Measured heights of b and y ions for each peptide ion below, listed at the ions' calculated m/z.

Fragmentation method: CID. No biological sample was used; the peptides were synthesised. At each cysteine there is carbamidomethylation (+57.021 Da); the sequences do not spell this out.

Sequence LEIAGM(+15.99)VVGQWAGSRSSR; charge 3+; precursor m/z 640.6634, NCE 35
- 243.134: 17.27 b_2
- 253.146: 0.22 y_4++
- 262.151: 0.21 y_2
- 325.172: 1.34 y_6++
- 349.183: 0.26 y_3
- 356.218: 7.04 b_3
- 360.691: 0.93 y_7++
- 427.255: 5.58 b_4
- 453.731: 1.85 y_8++
- 484.277: 1.21 b_5
- 505.284: 0.58 y_4
- 517.760: 1.48 y_9++
- 546.271: 13.67 y_10++
- 592.316: 1.40 y_5
- 595.805: 12.29 y_11++
- 631.312: 4.62 b_6
- 645.339: 0.89 y_12++
- 649.338: 0.11 y_6
- 718.857: 6.31 y_13++
- 720.375: 3.32 y_7
- 730.380: 2.90 b_7
- 747.368: 58.79 y_14++
- 782.886: 62.40 y_15++
- 786.404: 0.37 b_15++
- 829.449: 2.25 b_8
- 839.428: 100.00 y_16++
- 873.436: 0.48 b_17++
- 886.470: 0.62 b_9
- 903.949: 3.81 y_17++
- 906.454: 0.54 y_8
- 1014.529: 0.43 b_10
- 1200.608: 0.42 b_11
- 1271.645: 0.26 b_12
- 1415.699: 0.05 b_14

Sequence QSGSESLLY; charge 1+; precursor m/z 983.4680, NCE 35
- 273.119: 0.01 b_3
- 295.165: 0.95 y_2
- 360.151: 0.54 b_4
- 408.249: 1.13 y_3
- 489.194: 7.58 b_5
- 495.281: 2.71 y_4
- 576.226: 4.11 b_6
- 624.324: 1.60 y_5
- 689.310: 30.25 b_7
- 711.356: 0.85 y_6
- 768.377: 4.00 y_7
- 802.394: 100.00 b_8
- 855.409: 1.24 y_8

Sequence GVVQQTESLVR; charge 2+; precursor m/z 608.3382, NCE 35
- 175.119: 3.89 y_1
- 256.166: 11.46 b_3
- 274.187: 20.03 y_2
- 302.177: 0.10 y_5++
- 352.701: 0.45 y_6++
- 384.224: 7.90 b_4
- 387.271: 10.69 y_3
- 416.730: 0.81 y_7++
- 474.303: 33.18 y_4
- 480.759: 49.54 y_8++
- 512.283: 21.12 b_5
- 530.293: 100.00 y_9++
- 579.828: 4.97 y_10++
- 603.346: 5.16 y_5
- 613.330: 0.76 b_6
- 704.394: 52.93 y_6
- 742.373: 12.92 b_7
- 829.405: 5.57 b_8
- 832.452: 55.03 y_7
- 942.489: 17.32 b_9
- 960.511: 36.69 y_8
- 1041.557: 16.21 b_10
- 1059.579: 6.09 y_9

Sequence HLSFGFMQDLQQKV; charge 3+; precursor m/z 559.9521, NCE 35
- 243.129: 0.87 b_4++
- 246.181: 7.48 y_2
- 251.150: 0.28 b_2
- 308.195: 0.75 y_5++
- 338.182: 0.71 b_3
- 345.174: 2.59 b_6++
- 365.708: 1.43 y_6++
- 374.240: 6.43 y_3
- 410.694: 18.24 b_7++
- 429.738: 7.14 y_7++
- 474.723: 9.22 b_8++
- 485.251: 7.94 b_4
- 495.258: 8.98 y_8++
- 502.298: 17.31 y_4
- 532.237: 24.26 b_9++
- 542.272: 25.56 b_5
- 568.792: 0.13 y_9++
- 588.779: 24.15 b_10++
- 597.303: 1.07 y_10++
- 615.382: 4.12 y_5
- 652.808: 10.88 b_11++
- 689.341: 25.63 b_6
- 714.353: 4.06 y_12++
- 716.838: 40.04 b_12++
- 730.409: 12.68 y_6
- 770.895: 0.50 y_13++
- 780.885: 100.00 b_13++
- 820.381: 7.29 b_7
- 858.468: 6.17 y_7
- 948.440: 3.66 b_8
- 989.508: 0.91 y_8
- 1063.467: 2.46 b_9
- 1176.551: 1.62 b_10
- 1304.609: 0.93 b_11
- 1432.668: 2.23 b_12

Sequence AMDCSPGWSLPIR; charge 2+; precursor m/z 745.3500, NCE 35
- 288.203: 1.42 y_2
- 318.112: 4.16 b_3
- 385.256: 61.87 y_3
- 386.229: 8.76 y_6++
- 463.266: 2.44 y_8++
- 478.142: 2.94 b_4
- 498.340: 23.67 y_4
- 506.782: 2.01 y_9++
- 565.174: 26.22 b_5
- 585.372: 56.69 y_5
- 644.311: 23.75 y_11++
- 662.227: 1.73 b_6
- 709.831: 4.54 y_12++
- 719.249: 4.80 b_7
- 771.451: 8.86 y_6
- 828.473: 6.22 y_7
- 905.328: 36.57 b_8
- 925.525: 100.00 y_8
- 992.360: 13.82 b_9
- 1012.557: 22.34 y_9
- 1105.444: 39.60 b_10
- 1172.588: 7.09 y_10
- 1287.615: 8.34 y_11
- 1315.581: 6.26 b_12